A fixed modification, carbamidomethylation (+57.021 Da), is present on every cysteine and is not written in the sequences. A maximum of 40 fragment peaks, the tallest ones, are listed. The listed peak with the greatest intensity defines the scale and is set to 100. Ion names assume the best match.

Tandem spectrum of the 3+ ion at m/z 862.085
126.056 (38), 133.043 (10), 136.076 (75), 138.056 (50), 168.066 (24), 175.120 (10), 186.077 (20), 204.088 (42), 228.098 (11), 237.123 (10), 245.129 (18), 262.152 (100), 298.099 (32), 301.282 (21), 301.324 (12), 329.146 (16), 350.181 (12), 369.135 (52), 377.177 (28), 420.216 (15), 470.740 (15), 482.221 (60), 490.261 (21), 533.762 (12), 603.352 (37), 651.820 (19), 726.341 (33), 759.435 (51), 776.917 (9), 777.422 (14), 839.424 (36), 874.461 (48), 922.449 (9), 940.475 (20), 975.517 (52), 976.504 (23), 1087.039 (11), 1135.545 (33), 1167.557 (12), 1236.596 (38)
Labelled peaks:
- y1 +R, 175.120
- y2 +S, 262.152
- y3 +D, 377.177
- y4 +L, 490.261
- y5 +L, 603.352
- y7 +GV, 759.435
- y8 +N[Deamidated], 874.461
- y9 +T, 975.517
- y10 +C, 1135.545
- y11 +T, 1236.596
- b2 +CH, 298.099
- b3 +A, 369.135
- b4 +L, 482.221
- b6 +PF, 726.341
- b7 +I, 839.424
- b7^2+, 420.216
- b8 +T, 940.475
- b8^2+, 470.740
- y2-17, 245.129
- y4-17^2+, 237.123
- b8-18, 922.449
- b10-18^2+, 533.762
- b11-18, 1167.557
- a1, 133.043
- imm(Y), 136.076
Likeliest peptide: CHALPFITSGTYTCTN[Deamidated]GVLLDSR (very strong)
Molecular formula: C111H174N30O37S2
Matched intensity: 72%
Cleavages seen: 16 of 22
Organism: Homo sapiens

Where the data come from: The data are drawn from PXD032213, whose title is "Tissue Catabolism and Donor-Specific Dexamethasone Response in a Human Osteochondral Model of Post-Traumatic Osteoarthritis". The sample was prepared from Homo sapiens. Sample details: material: articular cartilage; clinical group: normal (Collins grade 0-1); treatment: no treatment; time: 21 days culture; medium: low-glucose phenol red-free DMEM. The proteins had been digested by trypsin. Setup: Q Exactive HF-X, HCD.